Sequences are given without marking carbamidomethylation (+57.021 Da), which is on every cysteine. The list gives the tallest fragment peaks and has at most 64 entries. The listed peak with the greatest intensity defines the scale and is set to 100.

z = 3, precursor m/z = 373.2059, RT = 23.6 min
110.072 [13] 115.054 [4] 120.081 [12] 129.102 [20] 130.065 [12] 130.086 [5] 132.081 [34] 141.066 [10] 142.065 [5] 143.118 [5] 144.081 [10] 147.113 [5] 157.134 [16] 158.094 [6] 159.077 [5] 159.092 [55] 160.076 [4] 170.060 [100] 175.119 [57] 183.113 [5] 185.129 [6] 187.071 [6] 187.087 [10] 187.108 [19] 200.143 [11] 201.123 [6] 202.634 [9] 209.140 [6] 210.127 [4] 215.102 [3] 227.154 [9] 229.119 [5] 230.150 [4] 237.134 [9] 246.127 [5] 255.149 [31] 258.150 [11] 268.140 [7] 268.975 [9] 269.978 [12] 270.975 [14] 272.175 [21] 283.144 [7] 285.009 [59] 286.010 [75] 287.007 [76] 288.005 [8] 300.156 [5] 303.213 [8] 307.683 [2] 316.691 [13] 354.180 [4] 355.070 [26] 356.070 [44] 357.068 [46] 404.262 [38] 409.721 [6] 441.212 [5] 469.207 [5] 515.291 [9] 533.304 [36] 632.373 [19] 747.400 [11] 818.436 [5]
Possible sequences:
  WIADVETKR | high, 99%
Molecular formula: C50H80N14O15; Precursor error: +2.8 ppm; Intensity explained: 28%; Backbone bonds with an ion: 7 of 8; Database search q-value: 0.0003; Source protein: E3 ISG15--protein ligase HERC5 (HERC5, Q9UII4); Residues: 399-407
Assignments: 175.119 (y1) | 303.213 (y2) | 404.262 (y3) | 202.634 (y3++) | 533.304 (y4) | 632.373 (y5) | 316.691 (y5++) | 747.400 (y6) | 818.436 (y7) | 409.721 (y7++) | 158.094 (y1-NH3) | 515.291 (y4-H2O) | 258.150 (y4-H2O++) | 307.683 (y5-H2O++) | 272.175 (a2) | 300.156 (internal IAD) | 159.092 (imm W)

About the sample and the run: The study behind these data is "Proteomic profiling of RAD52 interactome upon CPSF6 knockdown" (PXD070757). Species sampled: Homo sapiens. Sample conditions: strain: HEK293T; material: cells; genotype: control shRNA; treatment: RAD52-FLAG bait; extract: anti-FLAG immunoprecipitation. Enzymatic digestion was performed using trypsin. The spectra come from Q Exactive, and fragmentation was by HCD.